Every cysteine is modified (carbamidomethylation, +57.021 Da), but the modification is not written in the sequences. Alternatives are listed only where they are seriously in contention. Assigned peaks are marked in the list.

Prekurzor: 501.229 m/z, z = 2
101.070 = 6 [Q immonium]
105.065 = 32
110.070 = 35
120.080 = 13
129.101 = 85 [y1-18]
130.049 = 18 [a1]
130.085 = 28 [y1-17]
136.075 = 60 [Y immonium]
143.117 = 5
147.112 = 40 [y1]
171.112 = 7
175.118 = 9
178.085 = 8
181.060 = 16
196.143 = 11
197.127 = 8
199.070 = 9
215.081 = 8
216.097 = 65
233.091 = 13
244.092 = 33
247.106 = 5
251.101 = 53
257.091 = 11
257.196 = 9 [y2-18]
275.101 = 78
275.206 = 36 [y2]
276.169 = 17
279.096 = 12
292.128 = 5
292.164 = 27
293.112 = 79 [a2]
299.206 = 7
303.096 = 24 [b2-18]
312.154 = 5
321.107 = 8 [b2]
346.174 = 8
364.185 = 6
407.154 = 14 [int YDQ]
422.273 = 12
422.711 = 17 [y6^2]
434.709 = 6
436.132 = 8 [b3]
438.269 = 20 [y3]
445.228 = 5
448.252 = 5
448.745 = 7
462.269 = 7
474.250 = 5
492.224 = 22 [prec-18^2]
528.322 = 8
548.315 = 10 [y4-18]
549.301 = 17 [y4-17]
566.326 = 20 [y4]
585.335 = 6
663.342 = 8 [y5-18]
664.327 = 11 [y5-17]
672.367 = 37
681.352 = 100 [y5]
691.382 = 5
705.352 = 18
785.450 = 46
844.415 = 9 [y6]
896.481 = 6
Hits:
1. (ac)-DYDQYKK | highly likely
Modified residues: acetylation on the N-terminus; Calculated monoisotopic mass: 1000.4502 Da; Intensity explained: 49%; Bonds covered: 6 of 6; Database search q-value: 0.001; Protein match: Tetratricopeptide TPR_2 repeat protein (Fjoh_2585, A5FGQ1); Stretches of unproven order: none

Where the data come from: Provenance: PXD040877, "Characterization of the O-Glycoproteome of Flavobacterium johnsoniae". The biological source of the sample is Flavobacterium johnsoniae UW101. Experimental condition: strain: UW101; material: soluble fraction; extract: SDS-PAGE gel bands, trypsin digest. Digestion of the proteins employed trypsin. Mass spectrometer used: Orbitrap Fusion Lumos.